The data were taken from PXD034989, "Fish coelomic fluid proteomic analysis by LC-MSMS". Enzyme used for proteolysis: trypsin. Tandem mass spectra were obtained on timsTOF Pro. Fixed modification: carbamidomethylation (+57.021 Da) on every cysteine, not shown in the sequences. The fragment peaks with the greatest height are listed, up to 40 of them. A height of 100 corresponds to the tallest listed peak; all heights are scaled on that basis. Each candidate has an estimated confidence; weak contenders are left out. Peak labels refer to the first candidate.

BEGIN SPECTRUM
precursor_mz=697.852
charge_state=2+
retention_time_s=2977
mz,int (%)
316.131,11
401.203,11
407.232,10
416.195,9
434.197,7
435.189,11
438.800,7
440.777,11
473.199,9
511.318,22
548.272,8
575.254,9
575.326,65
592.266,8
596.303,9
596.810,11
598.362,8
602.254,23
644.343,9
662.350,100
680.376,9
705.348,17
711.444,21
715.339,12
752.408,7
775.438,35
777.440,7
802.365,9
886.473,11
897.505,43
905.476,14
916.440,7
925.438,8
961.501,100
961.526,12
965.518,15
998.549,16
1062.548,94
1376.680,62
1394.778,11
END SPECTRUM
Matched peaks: 407.232: y3 +M[Oxidation]IK; 575.326: y5 +PA; 662.350: y6 +S; 775.438: y7 +I; 961.501: y9 +GE; 1062.548: y10 +T; 644.343: y6-H2O; 711.444: y7-CH4SO; 886.473: y8-H2O; 897.505: y9-CH4SO; 998.549: y10-CH4SO; 596.303: y11-H2O^2+; 416.195: b5-H2O; 602.254: b7-H2O; 715.339: b8-H2O; 802.365: b9-H2O; 316.131: internal-PAM[Oxidation]; 401.203: internal-TGEI; 435.189: internal-FTGE; 596.810: y11-H2O^2+ iso1
Top hit: GGAFTGEISPAM[Oxidation]IK - 90%
Molecular formula: C61H99N15O20S; Matched intensity: 70%; Neutral mass: 1393.689 Da